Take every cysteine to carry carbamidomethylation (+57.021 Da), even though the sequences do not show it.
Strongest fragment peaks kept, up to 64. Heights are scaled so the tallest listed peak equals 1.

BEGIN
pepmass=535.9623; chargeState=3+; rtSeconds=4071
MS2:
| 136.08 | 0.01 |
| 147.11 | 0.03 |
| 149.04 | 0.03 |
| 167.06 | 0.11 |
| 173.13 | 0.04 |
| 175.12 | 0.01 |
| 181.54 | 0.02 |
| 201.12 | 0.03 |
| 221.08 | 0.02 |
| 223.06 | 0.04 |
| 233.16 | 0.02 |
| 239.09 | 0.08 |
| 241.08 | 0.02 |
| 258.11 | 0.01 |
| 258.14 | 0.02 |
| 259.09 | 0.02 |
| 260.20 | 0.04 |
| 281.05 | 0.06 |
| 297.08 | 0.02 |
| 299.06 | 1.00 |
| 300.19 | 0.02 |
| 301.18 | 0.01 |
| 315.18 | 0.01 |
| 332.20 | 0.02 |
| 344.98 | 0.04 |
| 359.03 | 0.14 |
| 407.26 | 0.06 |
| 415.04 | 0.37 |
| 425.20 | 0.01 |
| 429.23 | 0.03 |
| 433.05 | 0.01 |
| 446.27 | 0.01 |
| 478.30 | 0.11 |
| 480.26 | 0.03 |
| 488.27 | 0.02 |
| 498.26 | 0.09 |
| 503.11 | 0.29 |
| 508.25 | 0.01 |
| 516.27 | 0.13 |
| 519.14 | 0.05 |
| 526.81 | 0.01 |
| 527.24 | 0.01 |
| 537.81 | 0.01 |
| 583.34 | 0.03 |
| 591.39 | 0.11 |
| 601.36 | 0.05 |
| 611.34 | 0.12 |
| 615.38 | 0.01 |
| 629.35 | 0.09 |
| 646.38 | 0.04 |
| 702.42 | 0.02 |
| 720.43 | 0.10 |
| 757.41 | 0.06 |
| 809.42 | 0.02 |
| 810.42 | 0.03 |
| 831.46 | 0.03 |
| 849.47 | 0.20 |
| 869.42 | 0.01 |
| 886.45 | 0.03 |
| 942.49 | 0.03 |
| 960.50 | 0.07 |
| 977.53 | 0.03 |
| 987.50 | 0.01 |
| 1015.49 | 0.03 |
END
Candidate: K[Lactyl]VESLQEEIAFLK [fair]
Peak annotations: 147.11: y_1+, 173.13: a_1+, 260.20: y_2+, 300.19: b_2+, 315.18: b_5++, 332.20: int IAF, 407.26: y_3+, 429.23: b_3+, 478.30: y_4+, 480.26: y_8-H2O++, 488.27: a_4+, 498.26: b_4-H2O+, 508.25: b_8++, 516.27: b_4+, 591.39: y_5+, 601.36: a_5+, 611.34: b_5-H2O+, 629.35: b_5+, 702.42: y_6-H2O+, 720.43: y_6+, 757.41: b_6+, 831.46: y_7-H2O+, 849.47: y_7+, 869.42: b_7-NH3+, 886.45: b_7+, 960.50: y_8-NH3+, 977.53: y_8+, 987.50: a_8+, 1015.49: b_8+

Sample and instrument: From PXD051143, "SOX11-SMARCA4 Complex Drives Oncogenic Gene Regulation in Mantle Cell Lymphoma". The sample was obtained from Homo sapiens. Experimental condition: strain: JVM2; material: nuclear protein extract; genotype: BioID2 only (control); treatment: doxycycline 0.1 ug/mL and biotin 50 uM; time: 24 h; extract: streptavidin pull-down of biotinylated proteins. Peptides were produced with trypsin as the protease. Measured on Orbitrap Fusion Lumos (HCD).